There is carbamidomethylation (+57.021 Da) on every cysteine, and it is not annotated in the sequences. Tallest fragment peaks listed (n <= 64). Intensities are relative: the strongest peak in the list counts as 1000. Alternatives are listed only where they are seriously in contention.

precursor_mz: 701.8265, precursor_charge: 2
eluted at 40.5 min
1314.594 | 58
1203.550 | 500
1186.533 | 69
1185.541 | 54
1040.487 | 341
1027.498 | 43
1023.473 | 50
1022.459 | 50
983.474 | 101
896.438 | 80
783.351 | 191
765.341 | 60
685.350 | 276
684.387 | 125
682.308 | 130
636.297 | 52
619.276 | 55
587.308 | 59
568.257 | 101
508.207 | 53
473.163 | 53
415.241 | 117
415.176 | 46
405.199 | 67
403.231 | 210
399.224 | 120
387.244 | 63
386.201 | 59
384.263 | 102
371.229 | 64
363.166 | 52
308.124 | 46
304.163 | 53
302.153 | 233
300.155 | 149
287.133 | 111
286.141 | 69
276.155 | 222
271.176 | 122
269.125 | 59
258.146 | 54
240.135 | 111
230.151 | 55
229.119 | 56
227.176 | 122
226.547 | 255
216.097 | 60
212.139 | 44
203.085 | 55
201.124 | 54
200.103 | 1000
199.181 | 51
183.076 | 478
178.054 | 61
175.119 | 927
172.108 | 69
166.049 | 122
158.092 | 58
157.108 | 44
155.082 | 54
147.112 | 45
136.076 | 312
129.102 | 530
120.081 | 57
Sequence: AQYGSLTNYEKE [99%]
Molecular formula: C61H91N15O23; Error: -2.0 ppm; Intensity explained: 46%; Taxon: Fervidobacterium pennivorans; Order not shown by the fragments: A1-Q2, K11-E12
Peak identities: 136.08 = immonium Y; 172.11 = a2; 183.08 = b2-17; 200.10 = b2; 201.12 = int(SL); 216.10 = int(TN); 258.15 = y2-18; 276.16 = y2; 308.12 = int(YGS); 363.17 = b3; 405.20 = y3; 508.21 = int(TNYE); 568.26 = y4; 682.31 = y5; 765.34 = y6-18; 783.35 = y6; 896.44 = y7; 983.47 = y8; 1023.47 = y9-17; 1040.49 = y9; 1185.54 = y10-18; 1186.53 = y10-17; 1203.55 = y10; 1314.59 = y11-17

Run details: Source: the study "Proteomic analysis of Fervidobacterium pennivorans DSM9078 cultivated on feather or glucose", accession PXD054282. Sample: Fervidobacterium pennivorans DSM 9078. Conditions of this sample: strain: DSM 9078; genome: CP003260. Digestion of the proteins employed trypsin. Spectra were acquired on Orbitrap Exploris 480.